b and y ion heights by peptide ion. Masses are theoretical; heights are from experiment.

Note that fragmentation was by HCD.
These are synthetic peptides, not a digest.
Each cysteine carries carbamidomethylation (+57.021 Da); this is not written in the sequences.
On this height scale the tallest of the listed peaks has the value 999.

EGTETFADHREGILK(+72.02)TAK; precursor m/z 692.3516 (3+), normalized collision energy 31
m/z: 147.113 | I: 999 y1
m/z: 612.857 | I: 729 y10++
m/z: 829.947 | I: 624 y14++
m/z: 779.423 | I: 516 y13++
m/z: 187.071 | I: 305 b2
m/z: 670.370 | I: 289 y11++
m/z: 705.889 | I: 273 y12++
m/z: 519.314 | I: 231 y4
m/z: 288.119 | I: 223 b3
m/z: 851.342 | I: 183 b8
m/z: 218.150 | I: 173 y2
m/z: 319.198 | I: 165 y3
m/z: 973.503 | I: 161 y17++
m/z: 944.992 | I: 155 y16++
m/z: 544.327 | I: 127 y9++
m/z: 260.160 | I: 93 y4++
m/z: 894.468 | I: 55 y15++
m/z: 778.871 | I: 48 b14++
m/z: 518.209 | I: 41 b5
m/z: 632.398 | I: 25 y5
m/z: 1087.647 | I: 16 y9

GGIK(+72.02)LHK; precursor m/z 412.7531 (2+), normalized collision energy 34
m/z: 597.372 | I: 999 y4
m/z: 284.172 | I: 935 y2
m/z: 397.256 | I: 446 y3
m/z: 147.113 | I: 406 y1
m/z: 710.456 | I: 341 y5
m/z: 355.732 | I: 230 y5++
m/z: 115.050 | I: 229 b2
m/z: 228.134 | I: 163 b3
m/z: 299.190 | I: 115 y4++
m/z: 428.250 | I: 49 b4

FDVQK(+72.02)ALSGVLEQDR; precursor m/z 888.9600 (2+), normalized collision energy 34
m/z: 1087.574 | I: 999 y10
m/z: 903.453 | I: 958 y8
m/z: 1016.537 | I: 792 y9
m/z: 816.421 | I: 566 y7
m/z: 175.119 | I: 537 y1
m/z: 1287.690 | I: 495 y11
m/z: 263.103 | I: 334 b2
m/z: 660.331 | I: 239 y5
m/z: 418.204 | I: 197 y3
m/z: 547.247 | I: 170 y4
m/z: 362.171 | I: 163 b3
m/z: 490.230 | I: 112 b4
m/z: 1415.749 | I: 102 y12
m/z: 290.146 | I: 102 y2
m/z: 690.346 | I: 100 b5
m/z: 759.400 | I: 99 y6
m/z: 761.383 | I: 77 b6

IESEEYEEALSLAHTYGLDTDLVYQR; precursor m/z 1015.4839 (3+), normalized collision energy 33
m/z: 243.134 | I: 999 b2
m/z: 175.119 | I: 741 y1
m/z: 1342.664 | I: 644 y11
m/z: 678.393 | I: 618 y5
m/z: 1443.711 | I: 585 y12
m/z: 1580.770 | I: 546 y13
m/z: 1009.495 | I: 527 y8
m/z: 1179.600 | I: 444 y10
m/z: 1229.100 | I: 409 y21++
m/z: 894.468 | I: 375 y7
m/z: 1401.659 | I: 319 y24++
m/z: 1018.526 | I: 307 y18++
m/z: 466.241 | I: 264 y3
m/z: 1147.569 | I: 244 y20++
m/z: 1651.807 | I: 215 y14
m/z: 1851.924 | I: 213 y16
m/z: 1122.579 | I: 190 y9
m/z: 330.166 | I: 151 b3
m/z: 826.407 | I: 148 y14++

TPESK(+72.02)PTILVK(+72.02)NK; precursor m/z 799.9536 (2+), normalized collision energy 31
m/z: 984.609 | I: 999 y8
m/z: 199.108 | I: 288 b2
m/z: 461.272 | I: 268 y3
m/z: 560.340 | I: 227 y4
m/z: 1271.757 | I: 225 y10
m/z: 1184.725 | I: 224 y9
m/z: 261.156 | I: 213 y2
m/z: 328.150 | I: 198 b3
m/z: 673.424 | I: 193 y5
m/z: 749.430 | I: 156 y12++
m/z: 615.298 | I: 148 b5
m/z: 147.113 | I: 142 y1
m/z: 415.182 | I: 136 b4
m/z: 1400.800 | I: 111 y11
m/z: 887.556 | I: 54 y7
m/z: 786.508 | I: 42 y6
m/z: 1039.567 | I: 26 b9
m/z: 592.866 | I: 26 y9++
m/z: 1138.635 | I: 25 b10
m/z: 926.483 | I: 24 b8
m/z: 492.808 | I: 19 y8++
m/z: 813.399 | I: 11 b7
m/z: 1452.794 | I: 10 b12
m/z: 669.879 | I: 5 b11++
m/z: 712.351 | I: 3 b6

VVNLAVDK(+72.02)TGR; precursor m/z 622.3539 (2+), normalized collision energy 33
m/z: 818.437 | I: 999 y7
m/z: 747.400 | I: 660 y6
m/z: 1045.564 | I: 641 y9
m/z: 313.187 | I: 459 b3
m/z: 648.331 | I: 339 y5
m/z: 931.521 | I: 258 y8
m/z: 533.304 | I: 248 y4
m/z: 199.144 | I: 244 b2
m/z: 175.119 | I: 90 y1
m/z: 426.271 | I: 64 b4
m/z: 333.188 | I: 61 y3
m/z: 1144.632 | I: 50 y10
m/z: 232.140 | I: 49 y2
m/z: 497.308 | I: 32 b5